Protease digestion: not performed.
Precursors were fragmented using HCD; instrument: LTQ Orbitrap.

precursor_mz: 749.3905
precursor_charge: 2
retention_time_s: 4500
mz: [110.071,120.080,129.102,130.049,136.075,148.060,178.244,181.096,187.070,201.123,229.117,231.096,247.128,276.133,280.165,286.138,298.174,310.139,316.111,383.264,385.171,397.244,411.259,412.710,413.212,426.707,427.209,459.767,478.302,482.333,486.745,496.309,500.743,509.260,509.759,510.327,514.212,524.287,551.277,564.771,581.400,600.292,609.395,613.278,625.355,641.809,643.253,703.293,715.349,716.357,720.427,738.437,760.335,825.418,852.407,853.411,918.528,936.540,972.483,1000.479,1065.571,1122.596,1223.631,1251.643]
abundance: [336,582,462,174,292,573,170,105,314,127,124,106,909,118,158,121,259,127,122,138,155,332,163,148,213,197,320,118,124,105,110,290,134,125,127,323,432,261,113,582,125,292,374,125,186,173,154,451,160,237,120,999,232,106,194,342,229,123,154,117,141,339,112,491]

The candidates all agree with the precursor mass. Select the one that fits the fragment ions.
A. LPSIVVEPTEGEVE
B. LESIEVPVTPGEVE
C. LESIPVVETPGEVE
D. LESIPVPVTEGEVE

The answer is A, LPSIVVEPTEGEVE. Matched b and y ion counts: 12 for A, 5 for B, 7 for C and 6 for D.

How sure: secure, 98%
Assigned peaks: y1 148.06 | y2 247.13 | y7 760.34 | b3 298.17 | b4 411.26 | b5 510.33 | b6 609.40 | b7 738.44 | b9 936.54 | b10 1065.57 | b11 1122.60 | b12 1251.64 | y1-H2O 130.05 | y2-H2O 229.12 | b3-H2O 280.17 | b7-H2O 720.43 | b9-H2O 918.53 | a4 383.26 | a5 482.33 | a6 581.40 | internal GEV 286.14 | internal EGE 316.11 | internal PTEG 385.17 | internal PSIV 397.24 | internal PSIVV 496.31 | internal PTEGE 514.21 | internal PTEGEV 613.28 | internal PSIVVE 625.36